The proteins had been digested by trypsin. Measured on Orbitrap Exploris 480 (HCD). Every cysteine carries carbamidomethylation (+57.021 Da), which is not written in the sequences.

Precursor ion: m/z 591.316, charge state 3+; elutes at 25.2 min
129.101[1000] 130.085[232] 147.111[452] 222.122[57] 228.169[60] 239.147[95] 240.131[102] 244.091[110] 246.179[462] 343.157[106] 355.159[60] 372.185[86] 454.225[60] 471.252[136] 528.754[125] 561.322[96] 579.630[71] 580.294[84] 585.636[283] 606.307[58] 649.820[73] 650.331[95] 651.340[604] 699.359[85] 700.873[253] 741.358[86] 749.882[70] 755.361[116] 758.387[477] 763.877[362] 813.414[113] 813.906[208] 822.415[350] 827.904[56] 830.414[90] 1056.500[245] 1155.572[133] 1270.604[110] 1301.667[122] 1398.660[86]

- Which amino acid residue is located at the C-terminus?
  K, lysine.

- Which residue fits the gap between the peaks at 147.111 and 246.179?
  The two peaks differ by 99.068; this matches valine (V), residue mass 99.068.

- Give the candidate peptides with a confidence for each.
  1. KQDVPAFRPGDSVEVK (99%)

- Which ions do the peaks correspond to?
  129.101 y1-H2O; 651.340 y12^2; 758.387 y14^2; 246.179 y2; 147.111 y1; 763.877 b14^2; 822.415 y15^2; 585.636 p-NH3^3; 700.873 y13^2; 130.085 y1-NH3; 813.906 y15-NH3^2; 471.252 b4; 1301.667 y12; 755.361 b14-NH3^2; 813.414 b15^2; 244.091 internal QD; 343.157 internal QDV; 240.131 b2-NH3; 561.322 y5; 239.147 b2-H2O; 830.414 y8; 372.185 b3; 699.359 b13^2; 649.820 b12^2; 454.225 b4-NH3; 228.169 y2-H2O; 355.159 b3-NH3; 606.307 b11^2